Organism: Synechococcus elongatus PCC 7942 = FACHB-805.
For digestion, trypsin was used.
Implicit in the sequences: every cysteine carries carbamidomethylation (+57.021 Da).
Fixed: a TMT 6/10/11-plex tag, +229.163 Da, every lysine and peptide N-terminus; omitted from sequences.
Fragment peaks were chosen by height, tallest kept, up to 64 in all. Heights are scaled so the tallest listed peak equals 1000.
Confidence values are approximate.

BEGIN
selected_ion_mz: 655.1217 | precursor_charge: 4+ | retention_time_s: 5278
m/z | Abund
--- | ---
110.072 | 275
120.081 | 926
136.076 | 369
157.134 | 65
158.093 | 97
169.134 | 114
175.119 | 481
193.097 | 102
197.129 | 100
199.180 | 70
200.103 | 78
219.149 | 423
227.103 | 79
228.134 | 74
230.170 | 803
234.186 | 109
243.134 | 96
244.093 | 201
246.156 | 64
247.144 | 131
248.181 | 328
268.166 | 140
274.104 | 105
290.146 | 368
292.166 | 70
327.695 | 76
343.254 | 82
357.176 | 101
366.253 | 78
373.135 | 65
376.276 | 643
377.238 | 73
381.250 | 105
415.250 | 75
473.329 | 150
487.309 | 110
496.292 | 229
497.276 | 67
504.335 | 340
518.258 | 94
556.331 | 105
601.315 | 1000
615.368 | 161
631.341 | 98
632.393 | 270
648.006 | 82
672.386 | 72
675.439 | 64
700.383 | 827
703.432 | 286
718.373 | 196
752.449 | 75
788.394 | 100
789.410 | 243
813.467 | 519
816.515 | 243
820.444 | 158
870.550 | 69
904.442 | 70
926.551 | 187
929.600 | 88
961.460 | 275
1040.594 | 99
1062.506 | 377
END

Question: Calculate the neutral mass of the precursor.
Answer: Result 2616.458 Da; calc: (m/z − 1.00728) × 4.

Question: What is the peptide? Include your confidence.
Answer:
#1 GQADVLLNYENELILAQQK - 99%

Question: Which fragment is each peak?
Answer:
imm Y 136.076
intact tag 230.170
internal-NEL 357.176
internal-ENE 373.135
y1 376.276
b2 415.250
y2-NH3 487.309
y2 504.335
b4 601.315
y3-NH3 615.368
y3 632.393
a5 672.386
b5 700.383
y4 703.432
b6 813.467
y5 816.515
b7 926.551
y6 929.600
b8 1040.594

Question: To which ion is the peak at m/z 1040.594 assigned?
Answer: The annotation at m/z 1040.594 is b8, which stands for the first 8 residues (GQADVLLN), charge 1+.

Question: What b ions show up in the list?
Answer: b2, b4, b5, b6, b7 and b8.